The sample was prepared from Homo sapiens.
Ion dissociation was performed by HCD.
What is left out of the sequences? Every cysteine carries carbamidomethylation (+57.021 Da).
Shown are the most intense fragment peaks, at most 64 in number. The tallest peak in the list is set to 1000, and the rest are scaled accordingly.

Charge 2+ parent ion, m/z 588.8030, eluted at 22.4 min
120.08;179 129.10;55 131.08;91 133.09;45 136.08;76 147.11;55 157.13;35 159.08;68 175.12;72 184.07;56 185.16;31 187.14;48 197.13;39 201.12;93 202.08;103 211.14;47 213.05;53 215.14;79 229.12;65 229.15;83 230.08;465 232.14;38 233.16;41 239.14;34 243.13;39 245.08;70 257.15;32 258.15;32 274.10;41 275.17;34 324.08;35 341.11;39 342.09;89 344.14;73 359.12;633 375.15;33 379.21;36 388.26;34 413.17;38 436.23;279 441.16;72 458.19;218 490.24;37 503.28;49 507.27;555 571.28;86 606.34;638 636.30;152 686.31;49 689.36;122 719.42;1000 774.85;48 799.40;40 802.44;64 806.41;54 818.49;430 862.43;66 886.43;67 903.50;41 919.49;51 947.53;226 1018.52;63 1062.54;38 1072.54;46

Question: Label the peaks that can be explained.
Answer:
719.42  y7
606.34  y6
359.12  b3
507.27  y5
230.08  b2
818.49  y8
436.23  y4
947.53  y9
458.19  b4
120.08  F immonium
202.08  a2
201.12  internal EV-CO
342.09  b3-NH3
344.14  internal DEV
175.12  y1
441.16  b4-NH3
245.08  internal DE
229.12  internal EV
213.05  b2-NH3
341.11  b3-H2O
232.14  y2
490.24  y5-NH3
379.21  y3

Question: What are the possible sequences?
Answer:
* NDEVLVAGFGR, very high, 99%

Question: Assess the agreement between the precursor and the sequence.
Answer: The m/z calculates to 588.8040, so the error is -1.7 ppm.

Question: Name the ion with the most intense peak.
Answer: The identity of the m/z 719.42 peak is y7: the last 7 residues (LVAGFGR), charge 1+.